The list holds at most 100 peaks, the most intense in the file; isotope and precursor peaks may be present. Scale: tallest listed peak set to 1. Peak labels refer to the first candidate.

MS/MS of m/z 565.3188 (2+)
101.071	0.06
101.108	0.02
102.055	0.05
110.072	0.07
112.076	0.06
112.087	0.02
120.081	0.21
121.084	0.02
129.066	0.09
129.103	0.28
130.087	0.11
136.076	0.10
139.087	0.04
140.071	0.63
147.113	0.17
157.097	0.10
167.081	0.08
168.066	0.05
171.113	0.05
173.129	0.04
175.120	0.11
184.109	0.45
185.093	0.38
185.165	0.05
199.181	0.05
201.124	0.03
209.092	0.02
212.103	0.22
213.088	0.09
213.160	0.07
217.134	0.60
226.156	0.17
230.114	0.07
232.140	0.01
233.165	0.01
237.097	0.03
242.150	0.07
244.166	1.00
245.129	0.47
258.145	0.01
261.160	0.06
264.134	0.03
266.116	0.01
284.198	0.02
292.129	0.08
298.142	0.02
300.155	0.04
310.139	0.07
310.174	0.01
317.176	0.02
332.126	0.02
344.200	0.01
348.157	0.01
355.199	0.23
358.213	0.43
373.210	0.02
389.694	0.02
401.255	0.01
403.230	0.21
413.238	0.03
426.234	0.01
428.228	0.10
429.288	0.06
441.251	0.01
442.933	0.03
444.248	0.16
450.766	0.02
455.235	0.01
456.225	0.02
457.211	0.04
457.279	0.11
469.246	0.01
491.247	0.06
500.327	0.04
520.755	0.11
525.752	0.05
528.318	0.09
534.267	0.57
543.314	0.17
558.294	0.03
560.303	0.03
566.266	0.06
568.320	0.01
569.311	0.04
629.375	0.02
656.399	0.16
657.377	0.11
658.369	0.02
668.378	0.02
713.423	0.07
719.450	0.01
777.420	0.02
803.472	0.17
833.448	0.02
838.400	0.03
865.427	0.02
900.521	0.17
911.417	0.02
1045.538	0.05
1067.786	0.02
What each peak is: 101.071 is a1, 101.108 is K immonium, 102.055 is E immonium, 120.081 is F immonium, 121.084 is F immonium 13C, 129.103 is y1-H2O, 130.087 is y1-NH3, 147.113 is y1, 212.103 is b2-H2O, 213.088 is b2-NH3, 226.156 is y2-H2O, 230.114 is b2, 244.166 is y2, 284.198 is internal-LVA, 298.142 is internal-AEP, 300.155 is internal-VAE, 310.139 is b3-NH3, 355.199 is y3-H2O, 358.213 is internal-PFL, 373.210 is y3, 413.238 is internal-LVAE, 426.234 is y4-H2O, 444.248 is y4, 450.766 is y8(2+), 456.225 is b4-H2O, 457.211 is b4-NH3, 457.279 is internal-PFLV, 528.318 is internal-PFLVA, 543.314 is y5, 569.311 is b5-H2O, 656.399 is y6, 668.378 is b6-H2O, 803.472 is y7, 900.521 is y8
Match: QTPFLVAEPK
Reliability: almost certain, 99%
Chemical formula: C53H84N12O15 | Error: +4.5 ppm | Residues whose order the peaks leave open: Q1-T2

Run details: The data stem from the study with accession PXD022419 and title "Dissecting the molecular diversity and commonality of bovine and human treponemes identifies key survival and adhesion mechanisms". Conditions of this sample: material: cell pellet. Enzyme used for proteolysis: trypsin. Acquired on Q Exactive.